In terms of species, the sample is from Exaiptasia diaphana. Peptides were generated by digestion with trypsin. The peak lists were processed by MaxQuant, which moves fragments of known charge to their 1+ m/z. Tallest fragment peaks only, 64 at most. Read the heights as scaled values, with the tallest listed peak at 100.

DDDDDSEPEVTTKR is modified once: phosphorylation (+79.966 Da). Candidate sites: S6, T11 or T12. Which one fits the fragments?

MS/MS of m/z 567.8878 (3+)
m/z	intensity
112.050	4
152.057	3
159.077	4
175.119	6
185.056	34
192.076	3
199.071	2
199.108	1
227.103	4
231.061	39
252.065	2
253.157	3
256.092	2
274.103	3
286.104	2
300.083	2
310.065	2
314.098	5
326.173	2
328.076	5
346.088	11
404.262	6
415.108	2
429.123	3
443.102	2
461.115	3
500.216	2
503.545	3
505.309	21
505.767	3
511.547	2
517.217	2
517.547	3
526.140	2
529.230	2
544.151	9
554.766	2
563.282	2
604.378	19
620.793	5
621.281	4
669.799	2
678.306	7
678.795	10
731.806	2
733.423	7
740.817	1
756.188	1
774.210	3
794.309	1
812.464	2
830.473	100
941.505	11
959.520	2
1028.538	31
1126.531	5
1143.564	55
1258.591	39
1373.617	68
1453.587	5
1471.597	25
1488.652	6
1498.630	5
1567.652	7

The site is S6: DDDDDS[Phospho]EPEVTTKR. Modification at S6 explains y(4)+ at 505.309, y(5)+ at 604.378 and y(7)+ at 830.473; modification at T11 does not. Compatible with y(4)+ at 505.309, y(5)+ at 604.378 and y(7)+ at 830.473: S6. Not compatible: T12.

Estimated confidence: secure
Matched peaks:
| m/z | ion |
|---|---|
| 175.119 | y(1)+ |
| 199.108 | EP-CO internal |
| 227.103 | EP internal |
| 231.061 | b(2)+ |
| 253.157 | y(4)++ |
| 326.173 | PEV internal |
| 328.076 | b(3)-H2O+ |
| 346.088 | b(3)+ |
| 404.262 | y(3)+ |
| 443.102 | b(4)-H2O+ |
| 461.115 | b(4)+ |
| 505.309 | y(4)+ |
| 604.378 | y(5)+ |
| 621.281 | y(10)++ |
| 733.423 | y(6)+ |
| 774.210 | b(7)-H3PO4+ |
| 812.464 | y(7)-H2O+ |
| 830.473 | y(7)+ |
| 941.505 | y(8)-H2O+ |
| 959.520 | y(8)+ |
| 1028.538 | y(9)-H3PO4+ |
| 1143.564 | y(10)-H3PO4+ |
| 1258.591 | y(11)-H3PO4+ |
| 1373.617 | y(12)-H3PO4+ |
| 1453.587 | y(12)-H2O+ |
| 1471.597 | y(12)+ |
| 1488.652 | y(13)-H3PO4+ |